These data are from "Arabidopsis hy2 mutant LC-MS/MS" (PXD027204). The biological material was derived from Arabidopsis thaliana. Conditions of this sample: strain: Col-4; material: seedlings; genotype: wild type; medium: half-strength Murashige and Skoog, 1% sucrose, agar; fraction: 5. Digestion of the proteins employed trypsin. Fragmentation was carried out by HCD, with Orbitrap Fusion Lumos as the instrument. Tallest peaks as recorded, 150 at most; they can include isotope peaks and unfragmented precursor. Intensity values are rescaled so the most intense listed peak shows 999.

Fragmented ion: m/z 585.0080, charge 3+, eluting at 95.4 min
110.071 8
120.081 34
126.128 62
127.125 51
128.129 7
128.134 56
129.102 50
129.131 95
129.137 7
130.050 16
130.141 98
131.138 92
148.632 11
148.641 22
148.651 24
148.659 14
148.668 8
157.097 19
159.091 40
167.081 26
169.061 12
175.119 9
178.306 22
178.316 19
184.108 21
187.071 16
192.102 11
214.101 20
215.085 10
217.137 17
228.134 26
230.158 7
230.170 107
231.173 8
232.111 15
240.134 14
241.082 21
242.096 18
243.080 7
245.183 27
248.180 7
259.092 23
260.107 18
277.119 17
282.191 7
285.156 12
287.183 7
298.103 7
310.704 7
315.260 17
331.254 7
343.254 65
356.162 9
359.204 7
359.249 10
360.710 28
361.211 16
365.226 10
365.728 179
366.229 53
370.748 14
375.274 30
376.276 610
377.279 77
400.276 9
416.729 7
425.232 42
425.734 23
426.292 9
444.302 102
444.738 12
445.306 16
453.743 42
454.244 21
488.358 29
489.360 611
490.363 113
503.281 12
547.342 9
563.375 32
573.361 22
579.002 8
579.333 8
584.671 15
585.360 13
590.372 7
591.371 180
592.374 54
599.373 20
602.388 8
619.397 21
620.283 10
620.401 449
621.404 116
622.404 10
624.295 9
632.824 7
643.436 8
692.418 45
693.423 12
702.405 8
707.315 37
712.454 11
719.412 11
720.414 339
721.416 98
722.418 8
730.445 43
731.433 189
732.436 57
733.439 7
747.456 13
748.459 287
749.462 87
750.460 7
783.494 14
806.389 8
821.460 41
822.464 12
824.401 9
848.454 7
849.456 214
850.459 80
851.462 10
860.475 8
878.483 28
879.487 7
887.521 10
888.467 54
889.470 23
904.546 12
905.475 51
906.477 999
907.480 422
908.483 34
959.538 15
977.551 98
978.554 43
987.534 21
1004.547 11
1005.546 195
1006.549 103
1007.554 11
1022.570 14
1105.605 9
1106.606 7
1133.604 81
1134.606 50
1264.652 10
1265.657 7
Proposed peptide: [+229.1629]-LTFEEGVQMLK[+229.1629]
Reliability: 90%
Modified residues: a TMT 6/10/11-plex tag on the N-terminus and a TMT 6/10/11-plex tag on K11; Formula: C74[13C]8H135N15[15N]2O22S; Calculated mass: 1751.9897 Da; Share of listed intensity explained: 85%; Observed mass: 1752.002 Da; Residues the ladder does not order: none
Fragment matches: Imm-F 120.081, reporter ion 126.128, reporter ion 127.125, reporter ion 128.129, reporter ion 128.134, GV-28 internal 129.102, reporter ion 129.131, reporter ion 129.137, reporter ion 130.141, reporter ion 131.138, GV internal 157.097, EG-18 internal 169.061, EG internal 187.071, VQ internal 228.134, whole tag 230.170, whole tag isotope 231.173, QM-28 internal 232.111, EE-18 internal 241.082, y2^2+ 245.183, EE internal 259.092, QM internal 260.107, FE internal 277.119, GVQ internal 285.156, y3^2+ 310.704, a1 315.260, b1 343.254, y1-17 359.249, y1 376.276, y1 isotope 377.279, b2-18 426.292, b2 444.302, b2 isotope 445.306, y2 489.360, y2 isotope 490.363, a3 563.375, b3-18 573.361, prec-18^3+ 579.002, prec-18^3+ isotope 579.333, b3 591.371, b3 isotope 592.374, y3-18 602.388, y3 620.401, y3 isotope 621.404, y3 2nd isotope 622.404, a4 692.418, a4 isotope 693.423, b4-18 702.405, b4 720.414, b4 isotope 721.416, b4 2nd isotope 722.418, y4-18 730.445, y4-17 731.433, y4-17 isotope 732.436, y4-17 2nd isotope 733.439, y4 748.459, y4 isotope 749.462, y4 2nd isotope 750.460, a5 821.460, a5 isotope 822.464, b5 849.456, b5 isotope 850.459, b5 2nd isotope 851.462, a6 878.483, a6 isotope 879.487, y6-17 887.521, b6-18 888.467, b6-18 isotope 889.470, y6 904.546, b6 906.477, b6 isotope 907.480, b6 2nd isotope 908.483, a7 977.551, a7 isotope 978.554, b7-18 987.534, b7 1005.546, b7 isotope 1006.549, b7 2nd isotope 1007.554, a8 1105.605, a8 isotope 1106.606, b8 1133.604, b8 isotope 1134.606, b9 1264.652, b9 isotope 1265.657